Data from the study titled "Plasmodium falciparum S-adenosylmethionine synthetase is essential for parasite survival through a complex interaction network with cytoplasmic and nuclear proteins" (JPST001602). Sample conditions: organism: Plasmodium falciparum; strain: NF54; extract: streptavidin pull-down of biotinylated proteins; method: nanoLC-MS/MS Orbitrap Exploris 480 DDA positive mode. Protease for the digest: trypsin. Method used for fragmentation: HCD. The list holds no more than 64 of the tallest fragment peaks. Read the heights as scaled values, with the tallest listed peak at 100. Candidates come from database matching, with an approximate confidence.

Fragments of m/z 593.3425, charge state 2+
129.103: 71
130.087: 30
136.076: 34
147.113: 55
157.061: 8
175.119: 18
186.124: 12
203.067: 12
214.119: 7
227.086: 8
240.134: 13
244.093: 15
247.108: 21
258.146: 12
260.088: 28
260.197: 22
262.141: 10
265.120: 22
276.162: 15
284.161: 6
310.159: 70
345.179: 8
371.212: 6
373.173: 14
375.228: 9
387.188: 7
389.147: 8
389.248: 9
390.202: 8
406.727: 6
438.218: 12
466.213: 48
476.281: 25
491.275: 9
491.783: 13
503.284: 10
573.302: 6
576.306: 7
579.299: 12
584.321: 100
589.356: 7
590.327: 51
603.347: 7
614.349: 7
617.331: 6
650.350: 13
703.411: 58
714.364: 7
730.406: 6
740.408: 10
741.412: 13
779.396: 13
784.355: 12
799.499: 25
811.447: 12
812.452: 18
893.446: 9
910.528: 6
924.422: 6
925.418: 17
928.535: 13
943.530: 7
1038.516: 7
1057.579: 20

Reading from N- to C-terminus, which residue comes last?
K, that is, lysine.

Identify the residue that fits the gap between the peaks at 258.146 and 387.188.
The distance between the peaks is 129.042, which fits the residue mass of glutamate (E), 129.043.

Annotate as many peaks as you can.
129.103 [y1-H2O] | 130.087 [y1-NH3] | 147.113 [y1] | 240.134 [b2-H2O] | 258.146 [b2] | 387.188 [b3] | 589.356 [y5] | 799.499 [y7] | 910.528 [b8] | 928.535 [y8] | 1057.579 [y9]

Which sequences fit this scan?
KEEPILSIEK, firm, 99%

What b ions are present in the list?
b2, b3 and b8.

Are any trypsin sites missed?
The chain stayed uncut after K1, which makes 1.

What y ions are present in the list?
y1, y5, y7, y8 and y9.